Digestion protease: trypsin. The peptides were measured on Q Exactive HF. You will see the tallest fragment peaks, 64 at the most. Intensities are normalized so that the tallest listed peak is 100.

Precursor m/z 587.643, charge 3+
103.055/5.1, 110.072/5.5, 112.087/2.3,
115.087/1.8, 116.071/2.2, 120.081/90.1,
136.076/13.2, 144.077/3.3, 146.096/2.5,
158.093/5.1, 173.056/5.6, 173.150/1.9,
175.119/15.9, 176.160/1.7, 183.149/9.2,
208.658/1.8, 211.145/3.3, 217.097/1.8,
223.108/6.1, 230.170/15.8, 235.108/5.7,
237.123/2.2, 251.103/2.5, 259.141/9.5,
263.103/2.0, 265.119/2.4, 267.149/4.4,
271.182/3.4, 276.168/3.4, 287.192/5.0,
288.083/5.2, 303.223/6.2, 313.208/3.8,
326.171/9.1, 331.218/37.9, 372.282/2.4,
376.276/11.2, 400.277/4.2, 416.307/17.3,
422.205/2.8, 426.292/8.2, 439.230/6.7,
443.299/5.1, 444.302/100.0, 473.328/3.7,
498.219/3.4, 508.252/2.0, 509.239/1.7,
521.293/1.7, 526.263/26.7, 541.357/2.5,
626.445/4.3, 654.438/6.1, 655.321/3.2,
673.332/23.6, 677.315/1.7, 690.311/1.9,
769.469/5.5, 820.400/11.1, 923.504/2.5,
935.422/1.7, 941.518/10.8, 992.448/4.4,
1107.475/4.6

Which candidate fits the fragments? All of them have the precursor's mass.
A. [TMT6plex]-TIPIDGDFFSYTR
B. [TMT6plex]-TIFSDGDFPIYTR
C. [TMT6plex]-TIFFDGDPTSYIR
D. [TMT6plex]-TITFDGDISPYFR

A; [TMT6plex]-TIPIDGDFFSYTR. b and y ions matched to peaks: 15 for A, 5 for B, 3 for C and 3 for D.

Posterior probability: 99%
Assigned peaks: 112.087 imm R-NH3, 120.081 imm F, 136.076 imm Y, 158.093 y1-NH3, 173.056 internal DG, 175.119 y1, 183.149 internal IP-CO, 211.145 internal IP, 217.097 internal FS-H2O, 223.108 internal SY-CO, 230.170 whole tag, 235.108 internal FS, 237.123 internal YT-CO, 251.103 internal SY, 259.141 y2-NH3, 263.103 internal DF, 265.119 internal YT, 276.168 y2, 288.083 internal DGD, 303.223 a1, 326.171 internal PID, 331.218 b1, 416.307 a2, 422.205 y3-NH3, 426.292 b2-H2O, 439.230 y3, 444.302 b2, 498.219 internal PIDGD, 508.252 y4-H2O, 509.239 y4-NH3, 526.263 y4, 541.357 b3, 626.445 a4, 654.438 b4, 655.321 y5-H2O, 673.332 y5, 769.469 b5, 820.400 y6, 923.504 b7-H2O, 935.422 y7, 941.518 b7, 992.448 y8, 1107.475 y9